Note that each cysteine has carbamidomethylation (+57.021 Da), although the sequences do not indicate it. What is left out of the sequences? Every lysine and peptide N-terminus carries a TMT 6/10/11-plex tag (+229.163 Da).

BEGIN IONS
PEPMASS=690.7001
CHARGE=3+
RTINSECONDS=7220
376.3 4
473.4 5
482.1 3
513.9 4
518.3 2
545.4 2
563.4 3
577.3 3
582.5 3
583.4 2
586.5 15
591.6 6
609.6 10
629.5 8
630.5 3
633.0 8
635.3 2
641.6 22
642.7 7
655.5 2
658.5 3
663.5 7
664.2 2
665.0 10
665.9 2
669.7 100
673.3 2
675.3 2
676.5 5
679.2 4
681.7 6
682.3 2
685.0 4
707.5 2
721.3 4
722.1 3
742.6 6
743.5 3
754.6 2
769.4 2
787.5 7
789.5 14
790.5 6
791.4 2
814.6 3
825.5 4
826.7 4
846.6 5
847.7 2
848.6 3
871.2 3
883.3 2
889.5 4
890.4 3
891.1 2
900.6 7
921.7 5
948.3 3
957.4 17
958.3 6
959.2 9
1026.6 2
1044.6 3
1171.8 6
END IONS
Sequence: WFPEGPTHM[Oxidation]LPLLMR, probability 99%
Modifications: oxidation on M9 | Precursor error: -0.4 ppm | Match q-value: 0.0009 | Source protein: Proteasome activator complex subunit 4 (PSME4, Q14997) | Protein positions: 473-487 | Organism: Homo sapiens | Precursor neutral mass: 2069.078 Da
Assignments: 629.5 (y5), 742.6 (y6), 889.5 (y7), 641.6 (y11²⁺), 754.6 (y13²⁺), 563.4 (b2), 789.5 (b4), 846.6 (b5), 1044.6 (b7), 665.0 (b9²⁺), 630.5 (y5 13C), 743.5 (y6 13C), 790.5 (b4 13C), 847.7 (b5 13C), 890.4 (y7 13C)

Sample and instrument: Taxonomy: Homo sapiens. enzyme=trypsin. Which instrument and fragmentation? Orbitrap Fusion Lumos and CID. Fragment tolerance: 0.5 m/z.